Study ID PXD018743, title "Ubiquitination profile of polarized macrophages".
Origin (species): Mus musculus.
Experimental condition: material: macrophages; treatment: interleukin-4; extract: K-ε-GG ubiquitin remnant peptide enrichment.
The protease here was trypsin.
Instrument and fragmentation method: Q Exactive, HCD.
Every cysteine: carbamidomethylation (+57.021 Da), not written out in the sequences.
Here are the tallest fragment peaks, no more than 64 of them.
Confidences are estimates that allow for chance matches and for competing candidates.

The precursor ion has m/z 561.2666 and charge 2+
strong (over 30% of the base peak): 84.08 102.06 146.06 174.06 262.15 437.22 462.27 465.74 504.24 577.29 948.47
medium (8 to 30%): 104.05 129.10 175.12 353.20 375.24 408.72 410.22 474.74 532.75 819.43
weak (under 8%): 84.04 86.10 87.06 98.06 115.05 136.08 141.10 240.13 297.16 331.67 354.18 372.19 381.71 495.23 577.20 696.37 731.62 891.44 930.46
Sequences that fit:
1) (ac)-MEK(gg)DSLSR	confident, 99%
Monoisotopic mass: 1120.5183 Da | Protein: Cyclin-dependent kinase 6 (Cdk6, Q64261) | Position in protein: 1-8 | Protein's organism: Mus musculus | Observed mass: 1120.519 Da
Ion assignments:
84.04  immonium E-H2O
86.10  immonium L/I
102.06  immonium E
104.05  immonium M
146.06  a1
174.06  b1
175.12  y1
262.15  y2
354.18  internal EK(gg)-H2O
372.19  internal EK(gg)
375.24  y3
410.22  y6 2+
462.27  y4
465.74  y7-H2O 2+
474.74  y7 2+
577.29  y5
819.43  y6
930.46  y7-H2O
948.47  y7